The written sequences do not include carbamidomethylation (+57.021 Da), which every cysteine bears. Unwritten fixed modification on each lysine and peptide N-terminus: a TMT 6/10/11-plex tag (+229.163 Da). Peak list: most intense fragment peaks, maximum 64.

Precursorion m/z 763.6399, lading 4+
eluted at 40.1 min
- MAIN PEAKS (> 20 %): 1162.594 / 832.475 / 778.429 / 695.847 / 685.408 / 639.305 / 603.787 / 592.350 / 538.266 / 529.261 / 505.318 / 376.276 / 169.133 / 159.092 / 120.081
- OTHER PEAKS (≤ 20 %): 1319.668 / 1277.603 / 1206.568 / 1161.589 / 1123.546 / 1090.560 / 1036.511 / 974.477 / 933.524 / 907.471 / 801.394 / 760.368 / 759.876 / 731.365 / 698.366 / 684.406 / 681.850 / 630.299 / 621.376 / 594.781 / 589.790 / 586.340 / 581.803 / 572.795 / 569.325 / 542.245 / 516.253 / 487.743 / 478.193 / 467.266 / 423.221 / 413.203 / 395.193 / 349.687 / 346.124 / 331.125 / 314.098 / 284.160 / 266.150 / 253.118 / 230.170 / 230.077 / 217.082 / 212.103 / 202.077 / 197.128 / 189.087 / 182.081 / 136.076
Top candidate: TTHEFETMALAGTLPVSEEWSEK
Reliability: 0.99
Other contenders: none close
Molecular formula: C130[13C]8H213N29[15N]2O44S
Calculated monoisotopic mass: 3050.5312 Da
Matched intensity: 72%
Backbone bonds with an ion: 18 of 22
Source protein: Chorismate-utilising enzyme C-terminal domain-containing protein (EU348_03825, A0A411DJ01)
Order not shown by the fragments: T1-H3, T13-L14, P15-V16
Peak identities:
120.08: immonium F
159.09: immonium W
169.13: int(PV-28)
189.09: int(SE-28)
197.13: int(PV)
217.08: int(SE)
230.17: cleaved tag
266.15: int(PVS-18)
284.16: int(PVS)
346.12: int(SEE)
349.69: b4(2+)
376.28: y1
413.20: int(PVSE)
423.22: b5(2+)
487.74: b6(2+)
505.32: y2
529.26: b7-18(2+)
538.27: b7(2+)
542.25: int(PVSEE)
569.33: b3
592.35: y3
594.78: b8-18(2+)
603.79: b8(2+)
630.30: b9-18(2+)
639.31: b9(2+)
695.85: b10(2+)
698.37: b4
731.37: b11(2+)
759.88: b12(2+)
778.43: y4
801.39: b13-18(2+)
907.47: y5
974.48: b6
1036.51: y6
1123.55: y7
1206.57: b8
1277.60: b9
1319.67: y9

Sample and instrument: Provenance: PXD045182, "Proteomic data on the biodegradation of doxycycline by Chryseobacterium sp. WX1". The sample material stems from Chryseobacterium sp. P567. The sample: strain: WX1; material: cells; time: 24 h; medium: doxycycline degradation medium. The peptides come from proteins digested with trypsin. Tandem mass spectra were obtained on Orbitrap Exploris 480 by means of HCD fragmentation.